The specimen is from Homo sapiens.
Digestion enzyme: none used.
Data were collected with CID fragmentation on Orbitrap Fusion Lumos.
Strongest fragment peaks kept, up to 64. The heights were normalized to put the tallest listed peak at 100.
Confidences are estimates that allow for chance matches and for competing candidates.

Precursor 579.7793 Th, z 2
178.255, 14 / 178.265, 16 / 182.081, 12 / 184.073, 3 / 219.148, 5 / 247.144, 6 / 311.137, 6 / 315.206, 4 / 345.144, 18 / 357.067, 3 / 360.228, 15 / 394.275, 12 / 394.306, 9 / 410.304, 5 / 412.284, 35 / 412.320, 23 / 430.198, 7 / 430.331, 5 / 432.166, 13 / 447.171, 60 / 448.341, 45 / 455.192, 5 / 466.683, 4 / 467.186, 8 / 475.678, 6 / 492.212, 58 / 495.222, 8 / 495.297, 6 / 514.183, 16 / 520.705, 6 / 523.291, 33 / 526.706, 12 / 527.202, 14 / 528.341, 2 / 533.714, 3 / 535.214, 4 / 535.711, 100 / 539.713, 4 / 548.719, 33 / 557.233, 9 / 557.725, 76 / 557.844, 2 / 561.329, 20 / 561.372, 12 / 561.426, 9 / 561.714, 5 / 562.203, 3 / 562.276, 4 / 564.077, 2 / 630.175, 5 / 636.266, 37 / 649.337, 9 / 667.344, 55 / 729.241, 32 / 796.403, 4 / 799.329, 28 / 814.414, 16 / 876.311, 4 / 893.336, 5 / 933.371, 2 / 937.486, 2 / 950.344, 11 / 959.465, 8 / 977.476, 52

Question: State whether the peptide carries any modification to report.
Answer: No modifications to list.

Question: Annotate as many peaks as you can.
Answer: y1 at 182.081 | y2 at 345.144 | y3 at 492.212 | y5 at 636.266 | y6 at 799.329 | b2 at 247.144 | b3 at 360.228 | b4 at 523.291 | b6 at 667.344 | b7 at 814.414 | b8 at 977.476 | b6-H2O at 649.337 | b7-H2O at 796.403 | b8-H2O at 959.465 | a2 at 219.148 | a4 at 495.297 | internal-YGSF at 455.192

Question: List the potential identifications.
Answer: VFLYGSFYY, probability 99%

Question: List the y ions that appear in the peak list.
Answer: y1, y2, y3, y5 and y6.

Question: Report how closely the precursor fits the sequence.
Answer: Calculated m/z 579.7790 implies an error of +0.6 ppm.

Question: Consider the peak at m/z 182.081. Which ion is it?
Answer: The signal at m/z 182.081 is annotated y1: the last residue (Y), charge 1+.